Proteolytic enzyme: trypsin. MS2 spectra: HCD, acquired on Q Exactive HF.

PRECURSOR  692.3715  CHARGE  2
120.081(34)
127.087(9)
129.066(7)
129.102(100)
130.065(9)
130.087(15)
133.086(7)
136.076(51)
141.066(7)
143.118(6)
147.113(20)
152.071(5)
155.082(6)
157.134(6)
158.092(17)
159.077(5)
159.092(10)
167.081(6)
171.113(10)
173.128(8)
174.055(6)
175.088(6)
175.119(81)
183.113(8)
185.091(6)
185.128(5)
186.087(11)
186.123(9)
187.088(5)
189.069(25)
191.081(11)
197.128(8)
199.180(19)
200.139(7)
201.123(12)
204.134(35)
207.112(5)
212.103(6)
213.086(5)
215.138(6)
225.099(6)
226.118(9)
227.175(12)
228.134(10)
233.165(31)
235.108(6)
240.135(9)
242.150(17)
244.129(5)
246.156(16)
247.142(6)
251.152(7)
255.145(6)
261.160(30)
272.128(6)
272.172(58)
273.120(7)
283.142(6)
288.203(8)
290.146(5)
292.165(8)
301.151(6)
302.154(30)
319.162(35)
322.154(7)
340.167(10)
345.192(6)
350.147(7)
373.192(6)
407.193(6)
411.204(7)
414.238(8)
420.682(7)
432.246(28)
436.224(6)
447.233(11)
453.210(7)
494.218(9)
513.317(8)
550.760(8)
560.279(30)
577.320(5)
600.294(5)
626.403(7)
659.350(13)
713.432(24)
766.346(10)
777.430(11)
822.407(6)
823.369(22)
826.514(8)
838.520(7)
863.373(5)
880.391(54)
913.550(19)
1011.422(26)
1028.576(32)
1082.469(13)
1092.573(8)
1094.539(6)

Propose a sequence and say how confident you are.
YKDSLSLAAM(ox)IR
Reliability: 95%
Could also be: none

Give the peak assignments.
175.119 y1 | 288.203 y2 | 777.430 y7 | 1092.573 y10 | 292.165 b2 | 407.193 b3 | 158.092 y1-NH3 | 513.317 y5-CH4SO | 626.403 y6-CH4SO | 713.432 y7-CH4SO | 826.514 y8-CH4SO | 913.550 y9-CH4SO | 1028.576 y10-CH4SO | 136.076 Y immonium

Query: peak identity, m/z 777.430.
Peak m/z 777.430 -> y7: the last 7 residues (SLAAMIR), charge 1+.

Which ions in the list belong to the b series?
b2 and b3.